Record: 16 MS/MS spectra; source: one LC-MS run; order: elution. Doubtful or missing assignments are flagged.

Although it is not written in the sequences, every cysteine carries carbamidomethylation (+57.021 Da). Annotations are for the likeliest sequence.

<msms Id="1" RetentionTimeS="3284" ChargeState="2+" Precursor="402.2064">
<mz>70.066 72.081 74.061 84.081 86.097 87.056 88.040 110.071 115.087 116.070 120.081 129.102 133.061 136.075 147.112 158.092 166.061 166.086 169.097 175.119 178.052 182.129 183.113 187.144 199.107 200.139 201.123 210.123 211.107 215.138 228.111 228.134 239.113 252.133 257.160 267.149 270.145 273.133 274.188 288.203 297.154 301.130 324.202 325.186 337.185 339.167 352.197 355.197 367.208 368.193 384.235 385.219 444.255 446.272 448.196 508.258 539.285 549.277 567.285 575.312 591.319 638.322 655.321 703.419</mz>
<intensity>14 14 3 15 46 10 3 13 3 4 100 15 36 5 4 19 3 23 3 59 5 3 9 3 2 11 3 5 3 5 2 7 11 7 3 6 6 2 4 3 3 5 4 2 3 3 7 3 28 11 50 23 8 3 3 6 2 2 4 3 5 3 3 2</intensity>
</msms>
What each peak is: none
Ranked matches: no peptide assigned

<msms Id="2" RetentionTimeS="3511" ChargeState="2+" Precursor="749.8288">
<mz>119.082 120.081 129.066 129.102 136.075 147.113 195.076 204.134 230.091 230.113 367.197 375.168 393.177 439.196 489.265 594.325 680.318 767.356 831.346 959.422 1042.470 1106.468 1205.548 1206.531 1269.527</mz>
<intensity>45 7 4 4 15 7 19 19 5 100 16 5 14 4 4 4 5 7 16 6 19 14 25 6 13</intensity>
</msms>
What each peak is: [(147.113, "y1 +K"), (204.134, "y2 +G"), (367.197, "y3 +Y"), (831.346, "y7"), (959.422, "y8 +Q"), (1106.468, "y9 +F"), (1269.527, "y10 +Y"), (230.113, "b2 +TQ"), (393.177, "b3 +Y"), (129.102, "y1-H2O"), (680.318, "y6-CH4SO"), (767.356, "y7-CH4SO"), (1205.548, "y10-CH4SO"), (375.168, "b3-H2O"), (439.196, "internal-QYF"), (120.081, "imm(F)"), (136.075, "imm(Y)")]
Ranked matches:
- TQYFQSM(+15.99)TEYGK: 99%
Calculated mass: 1497.6446 Da
Bonds covered: 7 of 11
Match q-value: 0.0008

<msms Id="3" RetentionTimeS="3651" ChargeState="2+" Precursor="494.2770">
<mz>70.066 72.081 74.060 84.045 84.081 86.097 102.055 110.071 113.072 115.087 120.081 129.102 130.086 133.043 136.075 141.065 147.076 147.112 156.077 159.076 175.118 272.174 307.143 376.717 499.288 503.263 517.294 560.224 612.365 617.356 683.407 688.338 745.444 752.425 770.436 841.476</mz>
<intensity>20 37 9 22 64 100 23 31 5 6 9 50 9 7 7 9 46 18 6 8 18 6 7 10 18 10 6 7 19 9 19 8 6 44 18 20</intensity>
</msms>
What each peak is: [(147.076, "y2 +AG"), (499.288, "b5"), (612.365, "b6 +L"), (683.407, "b7 +A"), (770.436, "b8 +S"), (841.476, "b9 +A"), (752.425, "b8-H2O"), (376.717, "b8-H2O^2"), (141.065, "internal-AS-H2O"), (159.076, "internal-AS"), (84.081, "imm(K-NH3)"), (86.097, "imm(L/I)")]
Ranked matches:
- KIADALASAAG: 99%
Calculated mass: 986.5397 Da
Bonds covered: 5 of 10
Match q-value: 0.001

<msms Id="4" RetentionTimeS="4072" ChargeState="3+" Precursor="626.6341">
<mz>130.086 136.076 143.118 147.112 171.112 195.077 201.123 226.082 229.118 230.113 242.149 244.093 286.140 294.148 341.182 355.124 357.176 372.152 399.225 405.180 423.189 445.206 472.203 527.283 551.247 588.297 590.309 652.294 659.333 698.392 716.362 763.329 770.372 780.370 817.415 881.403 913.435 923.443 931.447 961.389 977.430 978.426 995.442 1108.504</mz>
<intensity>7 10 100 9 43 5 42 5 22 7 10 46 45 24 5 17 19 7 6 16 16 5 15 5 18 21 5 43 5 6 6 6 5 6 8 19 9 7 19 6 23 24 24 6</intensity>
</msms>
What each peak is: [(147.112, "y1 +K"), (294.148, "y2 +M(+15.99)"), (423.189, "y3 +E"), (551.247, "y4 +Q"), (652.294, "y5 +T"), (780.370, "y6 +Q"), (881.403, "y7 +T"), (995.442, "y8 +N"), (171.112, "b2 +AV"), (286.140, "b3 +D"), (399.225, "b4 +L"), (527.283, "b5 +Q"), (770.372, "b7 +DQ"), (130.086, "y1-NH3"), (405.180, "y3-H2O"), (588.297, "y5-CH4SO"), (716.362, "y6-CH4SO"), (763.329, "y6-NH3"), (931.447, "y8-CH4SO"), (977.430, "y8-H2O"), (978.426, "y8-NH3"), (143.118, "a2"), (201.123, "internal-DL-CO"), (229.118, "internal-DL"), (230.113, "internal-TQ"), (242.149, "internal-LQ"), (244.093, "internal-QD"), (357.176, "internal-DLQ"), (372.152, "internal-QDQ"), (445.206, "internal-NTQT"), (472.203, "internal-DLQD")]
Ranked matches:
- AVDLQDQINTQTQEM(+15.99)K: 99%
Calculated mass: 1876.8837 Da
Bonds covered: 13 of 15
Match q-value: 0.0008

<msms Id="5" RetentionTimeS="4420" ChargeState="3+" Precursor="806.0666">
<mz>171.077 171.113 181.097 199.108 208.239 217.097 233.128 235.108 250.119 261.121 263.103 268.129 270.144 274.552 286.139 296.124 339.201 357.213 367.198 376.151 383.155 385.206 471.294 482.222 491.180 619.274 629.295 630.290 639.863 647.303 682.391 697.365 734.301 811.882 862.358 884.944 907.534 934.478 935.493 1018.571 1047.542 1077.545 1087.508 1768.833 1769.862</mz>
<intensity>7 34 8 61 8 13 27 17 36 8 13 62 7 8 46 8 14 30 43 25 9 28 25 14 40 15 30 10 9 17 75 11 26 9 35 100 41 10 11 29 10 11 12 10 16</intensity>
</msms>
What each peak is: [(471.294, "y4"), (682.391, "y6 +PN"), (907.534, "y8 +PK"), (639.863, "y11^2 +KDQ"), (697.365, "y12^2 +D"), (884.944, "y15^2 +PYD"), (934.478, "y16^2 +V"), (263.103, "b2 +FD"), (647.303, "b6"), (357.213, "y3-NH3"), (1018.571, "y9-NH3"), (629.295, "b6-H2O"), (235.108, "a2"), (268.129, "internal-PTS-H2O"), (286.139, "internal-PTS"), (376.151, "internal-PYD"), (385.206, "internal-PTSV"), (491.180, "internal-PYDD"), (619.274, "internal-PYDDK"), (734.301, "internal-PYDDKD")]
Ranked matches:
- FDPTSVPYDDKDQPKPNPNIK with an M+1 precursor: 90%
Calculated mass: 2414.1754 Da
Bonds covered: 8 of 20
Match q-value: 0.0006
From protein: High molecular weight rhoptry protein 3, putative (PBANKA_0416000, A0A509AKT5)
Protein positions: 733-753

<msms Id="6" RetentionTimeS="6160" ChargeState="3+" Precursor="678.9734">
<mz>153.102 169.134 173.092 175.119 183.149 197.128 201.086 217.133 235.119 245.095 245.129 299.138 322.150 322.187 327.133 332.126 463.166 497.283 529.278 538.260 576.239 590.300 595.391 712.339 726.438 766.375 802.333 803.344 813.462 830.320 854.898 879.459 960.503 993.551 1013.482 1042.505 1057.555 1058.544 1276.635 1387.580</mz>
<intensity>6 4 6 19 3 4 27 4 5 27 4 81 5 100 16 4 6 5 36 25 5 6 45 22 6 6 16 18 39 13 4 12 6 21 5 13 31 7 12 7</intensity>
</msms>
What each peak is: [(175.119, "y1 +R"), (322.187, "y2 +F"), (538.260, "y4 +TN(+0.98)"), (766.375, "y6 +LD"), (879.459, "y7 +I"), (1042.505, "y8 +Y"), (590.300, "y9^2 +H"), (1276.635, "y10 +P"), (854.898, "y15^2"), (327.133, "b2 +YY"), (299.138, "a2"), (235.119, "internal-PH"), (322.150, "internal-SPH")]
Ranked matches:
- YYAGGCSPHYILDTN(+0.98)FR: 99%
Calculated mass: 2033.8942 Da
Bonds covered: 9 of 16
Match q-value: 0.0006

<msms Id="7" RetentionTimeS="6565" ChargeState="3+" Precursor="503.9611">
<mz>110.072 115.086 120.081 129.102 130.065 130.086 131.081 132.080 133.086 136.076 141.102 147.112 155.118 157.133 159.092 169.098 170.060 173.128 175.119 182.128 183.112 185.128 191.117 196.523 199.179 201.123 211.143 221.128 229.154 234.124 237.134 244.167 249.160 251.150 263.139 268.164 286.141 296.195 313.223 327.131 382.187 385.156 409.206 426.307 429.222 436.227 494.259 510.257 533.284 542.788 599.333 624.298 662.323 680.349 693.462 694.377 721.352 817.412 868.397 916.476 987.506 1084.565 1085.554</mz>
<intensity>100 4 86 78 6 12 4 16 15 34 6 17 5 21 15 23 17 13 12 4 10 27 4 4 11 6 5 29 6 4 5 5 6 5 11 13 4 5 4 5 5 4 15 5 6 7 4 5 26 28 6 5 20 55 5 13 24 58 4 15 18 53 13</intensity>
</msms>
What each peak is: [(263.139, "y2 +PF"), (533.284, "y4 +NR"), (680.349, "y5 +F"), (817.412, "y6 +H"), (409.206, "y6^2"), (916.476, "y7 +V"), (987.506, "y8 +A"), (494.259, "y8^2"), (1084.565, "y9 +P"), (542.788, "y9^2"), (599.333, "y10^2 +L"), (313.223, "b3 +KAI"), (426.307, "b4 +L"), (693.462, "b7 +PAV"), (182.128, "b2-H2O"), (183.112, "b2-NH3"), (296.195, "b3-NH3"), (141.102, "internal-PA-CO"), (157.133, "internal-AI-CO"), (169.098, "internal-PA"), (185.128, "internal-AI"), (211.143, "internal-LP"), (237.134, "internal-VH"), (268.164, "internal-PAV"), (110.072, "imm(H)"), (120.081, "imm(F)")]
Ranked matches:
- KAILPAVHFNRPF: 99%
Calculated mass: 1508.8616 Da
Bonds covered: 8 of 12
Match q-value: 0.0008

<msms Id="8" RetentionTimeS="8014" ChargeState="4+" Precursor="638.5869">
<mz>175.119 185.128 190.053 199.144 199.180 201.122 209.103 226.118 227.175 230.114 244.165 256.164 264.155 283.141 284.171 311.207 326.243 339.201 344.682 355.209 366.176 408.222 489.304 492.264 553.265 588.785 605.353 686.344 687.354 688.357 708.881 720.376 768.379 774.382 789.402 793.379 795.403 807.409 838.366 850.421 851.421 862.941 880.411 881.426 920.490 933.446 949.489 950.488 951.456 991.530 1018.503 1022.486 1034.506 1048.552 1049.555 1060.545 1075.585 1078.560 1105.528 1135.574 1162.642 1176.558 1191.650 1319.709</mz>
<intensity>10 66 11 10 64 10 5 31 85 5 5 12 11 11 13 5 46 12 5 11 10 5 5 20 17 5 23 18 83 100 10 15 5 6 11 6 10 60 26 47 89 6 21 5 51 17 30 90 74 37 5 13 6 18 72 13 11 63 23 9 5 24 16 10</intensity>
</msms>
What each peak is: [(284.171, "y2 +HK"), (355.209, "y3 +A"), (492.264, "y4 +H"), (605.353, "y5 +L"), (720.376, "y6 +D"), (807.409, "y7 +S"), (920.490, "y8 +L"), (991.530, "y9 +A"), (1078.560, "y10 +S"), (1191.650, "y11 +L"), (1319.709, "y13 +GA"), (708.881, "y14^2 +P"), (185.128, "b2 +AL"), (256.164, "b3 +A"), (1022.486, "b11"), (1135.574, "b12 +L"), (789.402, "y7-H2O"), (1060.545, "y10-H2O"), (226.118, "internal-PGA"), (230.114, "internal-ASA"), (339.201, "internal-LPGA"), (366.176, "internal-HLD")]
Ranked matches:
- ALASAAGHLDDLPGALSALSDLHAHK: 99%
Calculated mass: 2550.3190 Da
Bonds covered: 15 of 25
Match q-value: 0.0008

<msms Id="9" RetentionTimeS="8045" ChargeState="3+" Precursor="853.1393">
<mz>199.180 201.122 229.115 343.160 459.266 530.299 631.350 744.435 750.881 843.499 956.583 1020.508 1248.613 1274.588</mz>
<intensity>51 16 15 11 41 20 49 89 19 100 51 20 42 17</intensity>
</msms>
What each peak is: [(459.266, "y4"), (530.299, "y5 +A"), (631.350, "y6 +T"), (744.435, "y7 +I"), (843.499, "y8 +V"), (956.583, "y9 +I"), (750.881, "b14^2"), (199.180, "a2"), (201.122, "internal-DI-CO"), (229.115, "internal-DI")]
Ranked matches:
- IIGTNNIKDITDSDVIVITAGVQR with an M+2 precursor: 85%
Calculated mass: 2554.3966 Da
Bonds covered: 7 of 23
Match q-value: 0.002
From protein: L-lactate dehydrogenase (PBANKA_1117700, A0A509AKK4)
Protein positions: 58-81

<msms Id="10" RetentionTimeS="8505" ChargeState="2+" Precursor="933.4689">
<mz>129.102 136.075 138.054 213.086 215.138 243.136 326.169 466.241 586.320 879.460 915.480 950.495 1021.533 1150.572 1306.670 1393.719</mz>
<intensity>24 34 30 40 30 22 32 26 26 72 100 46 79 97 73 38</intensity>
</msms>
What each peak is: [(466.241, "y4"), (879.460, "y9"), (950.495, "y10 +A"), (1021.533, "y11 +A"), (1150.572, "y12 +E"), (1306.670, "y14 +GV"), (1393.719, "y15 +S"), (243.136, "b2 +EL"), (326.169, "b3-H2O"), (215.138, "a2")]
Ranked matches:
- ELTESGVEAAAASAISFGR: 90%
Calculated mass: 1864.9167 Da
Bonds covered: 8 of 18
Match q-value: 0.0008

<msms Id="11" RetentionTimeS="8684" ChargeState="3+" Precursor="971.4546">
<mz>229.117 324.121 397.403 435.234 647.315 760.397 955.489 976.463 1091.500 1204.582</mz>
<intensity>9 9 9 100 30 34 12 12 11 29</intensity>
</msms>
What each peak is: [(435.234, "y3 +PYR"), (647.315, "y5 +PD"), (760.397, "y6 +I"), (976.463, "y8 +TD"), (1091.500, "y9 +D"), (1204.582, "y10 +L"), (324.121, "b3-NH3"), (229.117, "internal-LD")]
Ranked matches:
- NPESQCYVHYELSVLDTDIPDPYR with an M+2 precursor: 85%
Calculated mass: 2909.3178 Da
Bonds covered: 6 of 23
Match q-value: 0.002
From protein: High molecular weight rhoptry protein 2 (RhopH2, A0A509AKZ5)
Protein positions: 1315-1338

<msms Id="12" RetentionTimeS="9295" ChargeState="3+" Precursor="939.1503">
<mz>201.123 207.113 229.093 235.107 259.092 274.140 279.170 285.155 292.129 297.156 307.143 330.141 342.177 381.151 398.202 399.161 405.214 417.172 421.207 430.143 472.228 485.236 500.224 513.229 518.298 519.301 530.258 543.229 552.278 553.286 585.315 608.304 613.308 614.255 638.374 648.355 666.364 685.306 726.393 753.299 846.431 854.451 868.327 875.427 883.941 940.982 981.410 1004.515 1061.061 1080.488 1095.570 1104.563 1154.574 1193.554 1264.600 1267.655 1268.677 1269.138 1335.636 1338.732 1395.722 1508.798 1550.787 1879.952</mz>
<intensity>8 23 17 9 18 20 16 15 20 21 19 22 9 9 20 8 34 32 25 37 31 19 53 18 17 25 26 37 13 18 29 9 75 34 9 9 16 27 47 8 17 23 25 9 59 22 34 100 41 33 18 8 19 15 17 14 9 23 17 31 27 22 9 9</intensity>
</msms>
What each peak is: [(279.170, "y2 +LF"), (608.304, "y6"), (235.107, "b2 +SF"), (500.224, "b4 +QH"), (613.308, "b5 +L"), (726.393, "b6 +L"), (854.451, "b7 +Q"), (1338.732, "b11"), (1550.787, "b13 +PD"), (883.941, "b15^2 +SE"), (1879.952, "b16 +L"), (1004.515, "b17^2 +Q"), (1061.061, "b18^2 +L"), (1104.563, "b19^2 +S"), (1269.138, "b23^2"), (875.427, "b15-NH3^2"), (1095.570, "b19-H2O^2"), (207.113, "a2"), (472.228, "a4"), (585.315, "a5"), (229.093, "internal-GNG"), (285.155, "internal-NGL"), (330.141, "internal-TGNG"), (342.177, "internal-GNGL")]
Ranked matches:
- SFQHLLQTLNRPDSELQLSTGNGLF: 99%
Calculated mass: 2814.4301 Da
Bonds covered: 13 of 24
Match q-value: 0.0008

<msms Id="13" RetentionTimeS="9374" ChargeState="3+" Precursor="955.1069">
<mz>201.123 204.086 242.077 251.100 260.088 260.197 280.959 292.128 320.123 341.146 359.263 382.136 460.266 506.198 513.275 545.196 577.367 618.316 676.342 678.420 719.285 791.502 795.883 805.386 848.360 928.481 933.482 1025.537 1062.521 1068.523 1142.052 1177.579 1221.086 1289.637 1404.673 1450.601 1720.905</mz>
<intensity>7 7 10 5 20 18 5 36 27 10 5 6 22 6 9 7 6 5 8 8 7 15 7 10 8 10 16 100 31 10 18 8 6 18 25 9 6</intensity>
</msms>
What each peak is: [(260.197, "y2 +LK"), (359.263, "y3 +V"), (577.367, "y5 +AF"), (678.420, "y6 +T"), (791.502, "y7 +L"), (1720.905, "y15"), (1068.523, "y19^2"), (1142.052, "y20^2 +F"), (1177.579, "y21^2 +A"), (1221.086, "y22^2 +S"), (260.088, "b3 +DGS"), (242.077, "b3-H2O"), (320.123, "internal-FGD")]
Ranked matches:
- DGSYSAFGDQN(+0.98)GEREGNTWLTAFVLK: 80%
- DGSYSAFGDQ(+0.98)NGEREGNTWLTAFVLK: 5%

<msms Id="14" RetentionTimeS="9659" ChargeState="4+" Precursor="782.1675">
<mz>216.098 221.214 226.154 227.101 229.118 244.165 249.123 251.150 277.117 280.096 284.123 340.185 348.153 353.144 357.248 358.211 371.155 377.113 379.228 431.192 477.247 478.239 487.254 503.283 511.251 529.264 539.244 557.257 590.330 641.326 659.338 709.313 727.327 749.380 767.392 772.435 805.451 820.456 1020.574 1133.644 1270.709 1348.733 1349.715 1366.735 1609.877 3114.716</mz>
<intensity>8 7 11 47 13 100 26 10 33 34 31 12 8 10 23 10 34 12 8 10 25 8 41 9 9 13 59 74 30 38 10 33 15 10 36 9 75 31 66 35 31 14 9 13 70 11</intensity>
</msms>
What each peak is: [(244.165, "y2 +PK"), (357.248, "y3 +L"), (820.456, "y7"), (1020.574, "y9 +TV"), (1133.644, "y10 +L"), (1270.709, "y11 +H"), (1609.877, "y14 +PEI"), (805.451, "y14^2"), (226.154, "y2-H2O"), (358.211, "y6-H2O^2"), (727.327, "b8-H2O"), (284.123, "internal-PEG"), (340.185, "internal-IPE"), (348.153, "internal-FEA"), (371.155, "internal-PEGS"), (477.247, "internal-PEIH"), (487.254, "internal-PIFE"), (557.257, "internal-PEGSSV"), (590.330, "internal-PEIHL"), (659.338, "internal-PIFEAT")]
Ranked matches:
- STPEGSSVPIFEATIPEIHLTVSQFTLPK: 90%
Calculated mass: 3124.6332 Da
Bonds covered: 7 of 28
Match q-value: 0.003

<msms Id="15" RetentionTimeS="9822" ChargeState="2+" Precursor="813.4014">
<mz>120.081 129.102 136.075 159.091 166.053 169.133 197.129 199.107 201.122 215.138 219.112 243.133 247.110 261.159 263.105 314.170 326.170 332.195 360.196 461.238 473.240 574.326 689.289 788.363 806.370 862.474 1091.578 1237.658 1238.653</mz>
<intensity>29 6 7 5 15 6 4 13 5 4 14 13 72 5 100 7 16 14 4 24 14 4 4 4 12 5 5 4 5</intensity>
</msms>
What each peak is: [(166.053, "y1 +M(+15.99)"), (263.105, "y2 +P"), (219.112, "b2 +FA"), (332.195, "b3 +L"), (461.238, "b4 +E"), (574.326, "b5 +I"), (199.107, "y2-CH4SO"), (169.133, "internal-PV-CO"), (197.129, "internal-PV"), (215.138, "internal-LE-CO"), (243.133, "internal-LE"), (314.170, "internal-ALE"), (326.170, "internal-PVE"), (473.240, "internal-PVEF"), (120.081, "imm(F)")]
Ranked matches:
- FALEIPVEFSMVPM(+15.99): 75%
- FALEIPVEFSM(+15.99)VPM: 15%

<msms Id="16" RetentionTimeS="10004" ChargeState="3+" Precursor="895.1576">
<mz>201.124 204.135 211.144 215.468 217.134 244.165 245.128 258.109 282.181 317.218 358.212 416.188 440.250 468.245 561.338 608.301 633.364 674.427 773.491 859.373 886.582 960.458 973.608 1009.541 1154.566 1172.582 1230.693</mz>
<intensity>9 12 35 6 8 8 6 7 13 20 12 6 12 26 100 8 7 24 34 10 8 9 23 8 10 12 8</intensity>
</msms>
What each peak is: [(204.135, "y2 +GK"), (317.218, "y3 +I"), (561.338, "y5 +PF"), (674.427, "y6 +L"), (773.491, "y7 +V"), (886.582, "y8 +L"), (973.608, "y9 +S"), (1230.693, "y12 +GEA"), (201.124, "b2 +LS"), (859.373, "b9"), (1172.582, "b12 +LTV"), (1154.566, "b12-H2O"), (211.144, "internal-PL"), (217.134, "internal-PF-CO"), (245.128, "internal-PF"), (258.109, "internal-AGE"), (282.181, "internal-PLA"), (358.212, "internal-LPF"), (468.245, "internal-PLAGE")]
Ranked matches:
- LSSNGN(+0.98)GIDLTVPLAGEASLVLPFIGK: 45%
- LSSN(+0.98)GNGIDLTVPLAGEASLVLPFIGK: 45%

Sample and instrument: The digest was prepared with trypsin. MS/MS acquired on Q Exactive Plus.